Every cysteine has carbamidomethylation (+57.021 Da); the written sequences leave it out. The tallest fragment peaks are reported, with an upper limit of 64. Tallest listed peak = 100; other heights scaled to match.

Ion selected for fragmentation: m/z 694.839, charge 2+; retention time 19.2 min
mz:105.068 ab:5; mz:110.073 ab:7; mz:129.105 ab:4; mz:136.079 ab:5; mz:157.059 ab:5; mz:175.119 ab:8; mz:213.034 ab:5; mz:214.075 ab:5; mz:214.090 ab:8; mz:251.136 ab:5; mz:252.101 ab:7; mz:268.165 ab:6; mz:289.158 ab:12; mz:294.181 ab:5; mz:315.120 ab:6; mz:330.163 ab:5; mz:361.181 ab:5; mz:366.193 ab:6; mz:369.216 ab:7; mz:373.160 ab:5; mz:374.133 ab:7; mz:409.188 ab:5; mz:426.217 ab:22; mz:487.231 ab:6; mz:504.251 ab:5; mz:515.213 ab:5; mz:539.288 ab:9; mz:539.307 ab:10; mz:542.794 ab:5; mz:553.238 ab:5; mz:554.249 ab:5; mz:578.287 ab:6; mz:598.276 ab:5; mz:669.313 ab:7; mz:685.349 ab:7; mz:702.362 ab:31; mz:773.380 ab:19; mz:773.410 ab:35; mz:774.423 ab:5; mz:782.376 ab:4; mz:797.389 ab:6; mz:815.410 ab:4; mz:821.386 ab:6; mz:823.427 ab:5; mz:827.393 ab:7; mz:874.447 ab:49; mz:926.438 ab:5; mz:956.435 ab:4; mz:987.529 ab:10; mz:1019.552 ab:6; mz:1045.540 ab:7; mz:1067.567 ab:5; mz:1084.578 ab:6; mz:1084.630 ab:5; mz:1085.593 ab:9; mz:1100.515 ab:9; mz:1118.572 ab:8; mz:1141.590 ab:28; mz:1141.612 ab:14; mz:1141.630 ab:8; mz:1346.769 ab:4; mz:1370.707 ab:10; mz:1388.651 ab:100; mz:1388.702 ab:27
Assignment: SCGPLTAYLHGGR
P(correct): 99%
Elemental formula: C59H93N19O18S
Intensity explained: 37%
Bonds covered: 10 of 12
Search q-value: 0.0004
Protein: AB hydrolase-1 domain-containing protein (TASK_LOCUS323, A0A0R3VSZ4)
Protein positions: 15-27
Precursor neutral mass: 1387.663 Da
Fragment matches:
y1: 175.12
y3: 289.16
y4: 426.22
y5: 539.31
y6: 702.36
y7: 773.41
y8: 874.45
y9: 987.53
y10: 1084.58
y10²⁺: 542.79
y11: 1141.61
b10: 1100.52
y4-NH3: 409.19
y6-NH3: 685.35
y10-NH3: 1067.57
int(GPL): 268.17
imm(H): 110.07
imm(Y): 136.08

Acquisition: This one is from Taenia hydatigena. The proteins were cleaved with trypsin. Analysis was carried out on TripleTOF 5600.